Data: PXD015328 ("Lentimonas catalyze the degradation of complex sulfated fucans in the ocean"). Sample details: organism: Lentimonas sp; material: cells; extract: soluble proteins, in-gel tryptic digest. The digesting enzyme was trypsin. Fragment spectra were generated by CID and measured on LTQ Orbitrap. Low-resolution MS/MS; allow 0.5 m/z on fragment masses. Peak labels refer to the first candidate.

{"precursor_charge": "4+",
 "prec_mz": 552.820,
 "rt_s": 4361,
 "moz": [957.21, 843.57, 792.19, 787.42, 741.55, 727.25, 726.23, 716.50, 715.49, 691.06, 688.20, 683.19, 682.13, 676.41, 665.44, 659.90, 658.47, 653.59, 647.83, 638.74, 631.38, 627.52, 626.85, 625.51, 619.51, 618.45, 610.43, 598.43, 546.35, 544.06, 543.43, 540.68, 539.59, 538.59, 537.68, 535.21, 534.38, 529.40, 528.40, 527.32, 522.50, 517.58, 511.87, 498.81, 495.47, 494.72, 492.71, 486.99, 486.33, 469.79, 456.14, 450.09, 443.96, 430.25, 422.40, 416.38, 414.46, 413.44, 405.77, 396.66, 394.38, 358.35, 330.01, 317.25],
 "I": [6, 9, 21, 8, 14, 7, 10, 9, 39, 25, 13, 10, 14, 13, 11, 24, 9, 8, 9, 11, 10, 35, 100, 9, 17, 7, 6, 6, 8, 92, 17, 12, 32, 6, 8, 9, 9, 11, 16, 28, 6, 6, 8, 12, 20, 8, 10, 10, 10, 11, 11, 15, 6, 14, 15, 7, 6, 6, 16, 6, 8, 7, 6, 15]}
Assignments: y3 +GLK = 317.25, y4 +V = 416.38, y5 +L = 529.40, y6 +E = 658.47, y7 +G = 715.49, y7(2+) = 358.35, y8 +Q = 843.57, y8(2+) = 422.40, y10(2+) +GA = 486.33, y13(2+) +PLA = 626.85, y14(2+) +Q = 691.06, y15(2+) +T = 741.55, y16(2+) +T = 792.19, b13(2+) = 619.51, b14(2+) +G = 647.83, b13-18(2+) = 610.43, a7 = 598.43, b6 or b11(2+) = 527.32, y7 13C = 716.50
Leading candidate: ITGLAAVTTQPLAGAQGELVGLK (firm)
Matched intensity: 38%; Observed mass: 2207.251 Da; Specificity: one end was not made by the enzyme